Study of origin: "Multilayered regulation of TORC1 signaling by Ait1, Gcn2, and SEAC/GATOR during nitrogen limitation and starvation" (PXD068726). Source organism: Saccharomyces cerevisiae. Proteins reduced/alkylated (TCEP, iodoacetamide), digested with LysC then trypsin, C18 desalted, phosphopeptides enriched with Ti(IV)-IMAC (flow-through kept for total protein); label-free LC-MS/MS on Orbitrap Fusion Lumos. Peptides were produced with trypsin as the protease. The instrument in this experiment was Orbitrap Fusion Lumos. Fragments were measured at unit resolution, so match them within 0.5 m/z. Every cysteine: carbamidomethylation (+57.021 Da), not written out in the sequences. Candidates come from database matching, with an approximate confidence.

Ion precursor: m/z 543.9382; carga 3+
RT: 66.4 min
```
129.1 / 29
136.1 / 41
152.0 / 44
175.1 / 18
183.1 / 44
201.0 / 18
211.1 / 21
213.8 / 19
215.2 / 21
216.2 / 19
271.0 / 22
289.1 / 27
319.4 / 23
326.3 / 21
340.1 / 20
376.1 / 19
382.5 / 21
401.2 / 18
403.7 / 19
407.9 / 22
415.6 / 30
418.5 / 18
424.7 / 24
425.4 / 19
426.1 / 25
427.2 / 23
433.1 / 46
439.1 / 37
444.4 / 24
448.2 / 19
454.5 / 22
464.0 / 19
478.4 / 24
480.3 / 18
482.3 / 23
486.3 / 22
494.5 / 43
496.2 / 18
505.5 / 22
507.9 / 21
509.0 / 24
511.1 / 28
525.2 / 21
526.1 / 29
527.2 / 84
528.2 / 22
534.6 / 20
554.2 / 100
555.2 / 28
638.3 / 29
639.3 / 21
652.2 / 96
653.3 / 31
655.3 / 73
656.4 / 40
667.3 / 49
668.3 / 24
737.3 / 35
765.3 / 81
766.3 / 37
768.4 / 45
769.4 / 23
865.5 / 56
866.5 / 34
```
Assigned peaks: 175.1 (y1 +R), 289.1 (y2 +N), 426.1 (y3 +H), 213.8 (y3^2+), 527.2 (y4 +T), 655.3 (y5 +Q), 768.4 (y6 +L), 865.5 (y7 +P), 433.1 (y7^2+), 737.3 (y12^2+), 136.1 (b2^2+ +RN), 652.2 (b5 +S[Phospho]VD), 765.3 (b6 +I), 340.1 (b3-H3PO4), 667.3 (b6-H3PO4), 129.1 (a1), 271.0 (b2 or y2-H2O), 554.2 (b5-H3PO4 or b10-H3PO4^2+), 528.2 (y4 isotope), 653.3 (b5 isotope), 656.4 (y5 isotope), 668.3 (b6-H3PO4 isotope), 766.3 (b6 isotope), 769.4 (y6 isotope), 866.5 (y7 isotope)
Sequences that fit:
1) RNS[Phospho]VDIPLQTHNR [0.99]
Chemical formula: C64H109N24O24P; Share of listed intensity explained: 53%; Bond coverage: 10 of 12; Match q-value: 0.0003; Protein's organism: Saccharomyces cerevisiae; Measured neutral mass: 1628.793 Da